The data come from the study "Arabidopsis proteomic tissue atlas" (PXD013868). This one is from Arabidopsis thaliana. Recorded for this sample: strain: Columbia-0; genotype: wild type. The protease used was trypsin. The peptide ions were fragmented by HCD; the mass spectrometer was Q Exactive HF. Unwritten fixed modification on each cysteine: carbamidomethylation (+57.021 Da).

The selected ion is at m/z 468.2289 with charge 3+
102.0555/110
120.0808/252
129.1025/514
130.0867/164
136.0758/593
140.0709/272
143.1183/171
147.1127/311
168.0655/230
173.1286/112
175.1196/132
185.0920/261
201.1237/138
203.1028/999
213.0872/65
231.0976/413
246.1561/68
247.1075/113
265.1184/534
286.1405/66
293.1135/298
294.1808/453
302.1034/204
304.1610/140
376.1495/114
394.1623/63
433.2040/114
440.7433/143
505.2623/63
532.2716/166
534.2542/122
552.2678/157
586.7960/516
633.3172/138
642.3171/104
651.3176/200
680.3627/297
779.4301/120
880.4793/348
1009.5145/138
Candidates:
* TEYETVKEEFK - 99%
Mods: none
Formula: C63H95N13O23
Theoretical neutral mass: 1401.6664 Da
Protein match: Pentatricopeptide repeat-containing protein At5g46580, chloroplastic (At5g46580, Q9LS25)
Order not fixed by the main ion series: none
Peak annotations: {"y1": 147.11, "y2": 294.18, "y4": 552.27, "y5": 680.36, "y6": 779.43, "y7": 880.48, "y7++": 440.74, "y8": 1009.51, "y8++": 505.26, "y9++": 586.80, "y10++": 651.32, "b2": 231.10, "b3": 394.16, "y1-H2O": 129.10, "y1-NH3": 130.09, "y4-H2O": 534.25, "y10-H2O++": 642.32, "b2-H2O": 213.09, "b3-H2O": 376.15, "a2": 203.10, "int TV-CO": 173.13, "int TV": 201.12, "int EY-CO": 265.12, "int EY": 293.11, "imm E": 102.06, "imm F": 120.08, "imm Y": 136.08}
Probable co-eluting peptide: AVDKDELTVEER/3 at m/z 468.57, with y1 175.12, b3 286.14, y2 304.16, y3 433.20, y4 532.27, y5 633.32